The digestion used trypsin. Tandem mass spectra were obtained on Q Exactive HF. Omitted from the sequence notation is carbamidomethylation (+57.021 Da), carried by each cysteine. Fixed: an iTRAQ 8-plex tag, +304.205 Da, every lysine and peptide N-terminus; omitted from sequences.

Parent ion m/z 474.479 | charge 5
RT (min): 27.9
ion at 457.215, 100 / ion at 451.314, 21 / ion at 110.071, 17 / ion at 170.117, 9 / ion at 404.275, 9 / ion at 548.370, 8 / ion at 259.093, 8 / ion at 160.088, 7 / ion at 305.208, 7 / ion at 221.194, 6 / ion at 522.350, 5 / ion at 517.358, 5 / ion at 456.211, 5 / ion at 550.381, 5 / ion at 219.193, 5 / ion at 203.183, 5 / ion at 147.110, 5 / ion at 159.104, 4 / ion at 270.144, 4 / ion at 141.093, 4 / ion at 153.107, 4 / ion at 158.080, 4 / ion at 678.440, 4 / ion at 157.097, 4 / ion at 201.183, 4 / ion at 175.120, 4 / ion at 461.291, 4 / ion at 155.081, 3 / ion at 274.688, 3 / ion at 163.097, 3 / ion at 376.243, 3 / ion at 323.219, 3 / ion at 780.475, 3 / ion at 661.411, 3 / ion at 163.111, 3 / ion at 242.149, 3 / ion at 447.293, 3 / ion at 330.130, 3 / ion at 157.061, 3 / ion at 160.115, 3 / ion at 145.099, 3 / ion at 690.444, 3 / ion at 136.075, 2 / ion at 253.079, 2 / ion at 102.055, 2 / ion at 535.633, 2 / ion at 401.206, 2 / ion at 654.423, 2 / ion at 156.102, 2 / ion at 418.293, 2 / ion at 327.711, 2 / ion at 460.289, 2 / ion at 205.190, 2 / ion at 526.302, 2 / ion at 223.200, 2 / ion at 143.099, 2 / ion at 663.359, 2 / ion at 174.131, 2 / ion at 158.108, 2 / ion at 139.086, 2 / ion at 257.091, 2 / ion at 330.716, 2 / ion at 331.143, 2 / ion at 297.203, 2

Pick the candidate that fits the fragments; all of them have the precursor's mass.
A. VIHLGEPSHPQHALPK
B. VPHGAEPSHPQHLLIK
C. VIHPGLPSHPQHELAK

Answer C: VIHPGLPSHPQHELAK. The matched b and y ions number 7 for A, 2 for B and 9 for C.

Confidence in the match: confident, 99%
Fragment assignments: 451.31 y1, 110.07 H immonium, 404.28 b1, 305.21 cleaved tag, 522.35 y2, 517.36 b2, 461.29 b6^2+, 376.24 b4^2+, 102.06 E immonium, 535.63 b12^3+, 654.42 b3, 327.71 b3^2+